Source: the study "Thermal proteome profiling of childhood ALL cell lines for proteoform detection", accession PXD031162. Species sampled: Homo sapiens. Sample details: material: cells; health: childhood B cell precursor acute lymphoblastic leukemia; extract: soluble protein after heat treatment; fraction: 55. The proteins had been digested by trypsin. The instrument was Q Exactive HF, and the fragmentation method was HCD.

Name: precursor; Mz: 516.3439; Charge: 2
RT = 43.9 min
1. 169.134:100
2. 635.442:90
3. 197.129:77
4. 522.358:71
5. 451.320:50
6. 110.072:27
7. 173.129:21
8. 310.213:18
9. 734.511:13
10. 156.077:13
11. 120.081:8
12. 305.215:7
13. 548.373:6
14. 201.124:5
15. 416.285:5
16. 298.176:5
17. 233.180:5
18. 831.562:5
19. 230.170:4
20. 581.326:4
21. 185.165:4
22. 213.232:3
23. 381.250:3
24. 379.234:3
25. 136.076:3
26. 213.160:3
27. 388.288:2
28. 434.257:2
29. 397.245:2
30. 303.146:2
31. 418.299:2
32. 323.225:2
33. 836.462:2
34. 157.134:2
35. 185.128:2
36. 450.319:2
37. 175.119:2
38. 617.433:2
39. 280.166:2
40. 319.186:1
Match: SIPVLAK[+304.2071] (prob. 0.50); SLPVLAK[+304.2071] (prob. 0.50)
Matched peaks under the best match:
157.134 LA-CO internal
169.134 PV-CO internal
173.129 a2
185.128 LA internal
185.165 VL-CO internal
197.129 PV internal
201.124 b2
213.160 VL internal
280.166 b3-H2O
298.176 b3
305.215 whole tag
310.213 IPV internal
379.234 b4-H2O
381.250 PVLA internal
397.245 b4
416.285 y5^2
451.320 y1
522.358 y2
617.433 y3-H2O
635.442 y3
734.511 y4
831.562 y5